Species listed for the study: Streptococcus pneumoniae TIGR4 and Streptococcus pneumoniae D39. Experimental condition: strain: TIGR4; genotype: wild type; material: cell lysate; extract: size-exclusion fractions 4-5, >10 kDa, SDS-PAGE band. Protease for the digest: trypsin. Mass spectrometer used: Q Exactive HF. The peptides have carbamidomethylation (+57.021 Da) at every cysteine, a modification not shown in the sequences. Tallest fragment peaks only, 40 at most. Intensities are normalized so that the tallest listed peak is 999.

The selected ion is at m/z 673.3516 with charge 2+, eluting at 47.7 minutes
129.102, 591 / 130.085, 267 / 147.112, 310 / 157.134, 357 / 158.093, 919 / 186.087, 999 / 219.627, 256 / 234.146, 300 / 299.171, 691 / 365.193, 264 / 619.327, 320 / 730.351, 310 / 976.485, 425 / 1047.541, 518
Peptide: NALADLEKQESK, 0.90
Modified residues: none
Calculated mass: 1344.6885 Da
Precursor mass error: +0.1 ppm
Share of listed intensity explained: 77%
Backbone bonds with an ion: 5 of 11
Source protein: Septation ring formation regulator EzrA (ezrA, Q04L94)
Protein positions: 130-141
Taxon: Streptococcus pneumoniae
Assigned peaks:
129.102, 591 y1-H2O+ / 130.085, 267 y1-NH3+ / 147.112, 310 y1+ / 157.134, 357 ? / 158.093, 919 a2+ / 186.087, 999 b2+ / 219.627, 256 ? / 234.146, 300 y2+ / 299.171, 691 b3+ / 365.193, 264 ? / 619.327, 320 ? / 730.351, 310 ? / 976.485, 425 y8+ / 1047.541, 518 y9+